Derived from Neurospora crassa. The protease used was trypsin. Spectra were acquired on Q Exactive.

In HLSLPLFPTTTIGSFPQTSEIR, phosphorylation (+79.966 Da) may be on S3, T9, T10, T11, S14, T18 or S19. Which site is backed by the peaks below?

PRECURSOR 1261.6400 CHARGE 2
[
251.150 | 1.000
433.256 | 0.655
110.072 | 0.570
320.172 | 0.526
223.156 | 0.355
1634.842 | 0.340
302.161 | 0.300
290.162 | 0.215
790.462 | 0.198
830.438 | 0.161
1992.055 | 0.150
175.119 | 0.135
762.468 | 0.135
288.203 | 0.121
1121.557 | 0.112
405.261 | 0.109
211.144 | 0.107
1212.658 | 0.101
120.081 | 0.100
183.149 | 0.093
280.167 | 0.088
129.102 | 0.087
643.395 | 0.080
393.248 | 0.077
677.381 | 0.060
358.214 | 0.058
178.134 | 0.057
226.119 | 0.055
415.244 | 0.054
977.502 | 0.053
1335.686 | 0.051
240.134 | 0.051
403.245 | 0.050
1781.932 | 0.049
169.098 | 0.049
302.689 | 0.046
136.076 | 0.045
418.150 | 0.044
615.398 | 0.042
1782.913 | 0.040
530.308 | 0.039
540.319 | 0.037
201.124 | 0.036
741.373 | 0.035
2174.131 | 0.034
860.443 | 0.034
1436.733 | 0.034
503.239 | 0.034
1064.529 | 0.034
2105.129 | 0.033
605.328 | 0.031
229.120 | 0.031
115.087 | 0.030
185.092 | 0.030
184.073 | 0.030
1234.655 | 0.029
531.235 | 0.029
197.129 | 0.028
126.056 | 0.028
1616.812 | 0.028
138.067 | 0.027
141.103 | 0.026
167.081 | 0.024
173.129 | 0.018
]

Placement on S3 fits y15 at 1634.842, y16 at 1781.932 and y18 at 1992.055; placement on T9 does not. Supporting ion data: y15 at 1634.842, y16 at 1781.932 and y18 at 1992.055. Fit: S3, not T10. Placement on S3 fits y12 at 1335.686, y15 at 1634.842 and y18 at 1992.055; placement on T11 does not. The site is S3, that is, HLS(+79.97)LPLFPTTTIGSFPQTSEIR.

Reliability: confident
Assigned peaks: 110.07 is H immonium | 120.08 is F immonium | 175.12 is y1 | 183.15 is internal LP-CO | 211.14 is internal LP | 223.16 is a2 | 226.12 is internal PQ | 251.15 is b2 | 288.20 is y2 | 320.17 is b3-H3PO4 | 358.21 is internal PLF | 418.15 is b3 | 433.26 is b4-H3PO4 | 503.24 is a4 | 530.31 is b5-H3PO4 | 531.24 is b4 | 605.33 is y5 | 643.40 is b6-H3PO4 | 741.37 is b6 | 790.46 is b7-H3PO4 | 830.44 is y7 | 977.50 is y8 | 1064.53 is y9 | 1121.56 is y10 | 1212.66 is precursor-H3PO4²⁺ | 1234.66 is y11 | 1335.69 is y12 | 1436.73 is y13 | 1616.81 is y15-H2O | 1634.84 is y15 | 1781.93 is y16 | 1992.06 is y18 | 2105.13 is y19 | 2174.13 is y20-H3PO4